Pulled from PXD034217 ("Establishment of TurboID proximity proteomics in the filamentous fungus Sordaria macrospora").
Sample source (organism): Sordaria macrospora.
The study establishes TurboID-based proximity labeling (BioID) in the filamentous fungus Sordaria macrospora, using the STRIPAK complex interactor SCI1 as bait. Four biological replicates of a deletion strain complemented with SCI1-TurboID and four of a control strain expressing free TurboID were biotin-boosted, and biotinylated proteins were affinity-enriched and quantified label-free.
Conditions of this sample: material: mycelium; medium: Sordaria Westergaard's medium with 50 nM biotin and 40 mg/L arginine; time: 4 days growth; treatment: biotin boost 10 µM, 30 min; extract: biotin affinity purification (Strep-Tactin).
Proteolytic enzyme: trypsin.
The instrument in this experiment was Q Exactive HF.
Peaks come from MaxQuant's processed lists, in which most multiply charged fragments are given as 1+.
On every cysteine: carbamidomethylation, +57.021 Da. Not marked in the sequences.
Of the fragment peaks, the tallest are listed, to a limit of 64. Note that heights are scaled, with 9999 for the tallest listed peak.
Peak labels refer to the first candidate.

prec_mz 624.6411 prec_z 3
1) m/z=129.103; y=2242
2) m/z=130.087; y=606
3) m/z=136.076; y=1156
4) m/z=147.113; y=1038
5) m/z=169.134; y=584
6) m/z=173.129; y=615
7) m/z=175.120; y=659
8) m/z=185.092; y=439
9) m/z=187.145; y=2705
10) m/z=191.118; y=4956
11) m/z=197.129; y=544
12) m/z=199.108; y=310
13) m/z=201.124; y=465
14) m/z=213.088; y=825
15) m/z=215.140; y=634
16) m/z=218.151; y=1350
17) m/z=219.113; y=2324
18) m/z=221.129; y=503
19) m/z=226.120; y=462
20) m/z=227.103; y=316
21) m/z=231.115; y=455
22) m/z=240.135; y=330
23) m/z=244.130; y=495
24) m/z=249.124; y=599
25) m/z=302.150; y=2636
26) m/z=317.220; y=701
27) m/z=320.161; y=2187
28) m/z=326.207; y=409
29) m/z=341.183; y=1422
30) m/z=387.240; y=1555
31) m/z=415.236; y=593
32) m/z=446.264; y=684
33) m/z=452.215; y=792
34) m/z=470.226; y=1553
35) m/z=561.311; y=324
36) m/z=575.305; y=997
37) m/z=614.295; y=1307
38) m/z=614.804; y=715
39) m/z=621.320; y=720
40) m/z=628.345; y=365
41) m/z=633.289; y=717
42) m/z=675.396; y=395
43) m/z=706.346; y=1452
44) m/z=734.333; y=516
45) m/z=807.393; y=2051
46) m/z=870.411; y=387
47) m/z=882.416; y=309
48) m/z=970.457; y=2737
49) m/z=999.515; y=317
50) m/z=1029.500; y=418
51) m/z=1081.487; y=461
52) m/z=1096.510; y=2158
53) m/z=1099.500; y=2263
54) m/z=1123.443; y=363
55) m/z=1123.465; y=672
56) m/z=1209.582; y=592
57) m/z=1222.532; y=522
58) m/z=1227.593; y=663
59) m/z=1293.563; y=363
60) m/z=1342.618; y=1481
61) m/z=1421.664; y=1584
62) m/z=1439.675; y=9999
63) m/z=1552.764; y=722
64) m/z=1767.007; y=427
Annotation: {"147.113": "y1 +K", "218.151": "y2 +A", "317.220": "y3 +V", "446.264": "y4 +E", "575.305": "y5 +E", "706.346": "y6 +M", "807.393": "y7 +T", "970.457": "y8 +Y", "1099.500": "y9 +E", "1227.593": "y10 +K", "1342.618": "y11 +D", "1439.675": "y12 +P", "1552.764": "y13 +I", "219.113": "b2 +AF", "320.161": "b3 +T", "129.103": "y1-H2O", "130.087": "y1-NH3", "201.124": "y2-NH3", "1081.487": "y9-H2O", "1209.582": "y10-H2O", "1421.664": "y12-H2O", "302.150": "b3-H2O", "415.236": "b4-H2O", "191.118": "a2", "185.092": "int(PD-CO)", "187.145": "int(TI-CO)", "197.129": "int(TI-H2O)", "213.088": "int(PD)", "215.140": "int(TI)", "221.129": "int(FT-CO)", "231.115": "int(FT-H2O)", "244.130": "int(DK)", "249.124": "int(FT)", "341.183": "int(PDK)", "470.226": "int(PDKE)", "633.289": "int(PDKEY)", "734.333": "int(PDKEYT)", "136.076": "imm. Y"}
Interpretation: AFTIPDKEYTMEEVAK, 99%
PTMs: none
Formula: C84H130N18O28S
Theoretical neutral mass: 1870.9023 Da
Precursor mass error: -0.4 ppm
Explained intensity: 78%
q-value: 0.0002
Source protein: fumarate reductase (NADH) (SMACR_05782, A0A8S8ZKZ3)
Location: 526-541
Taxon: Sordaria macrospora
Measured neutral mass: 1870.901 Da
Order taken from the database: A1-F2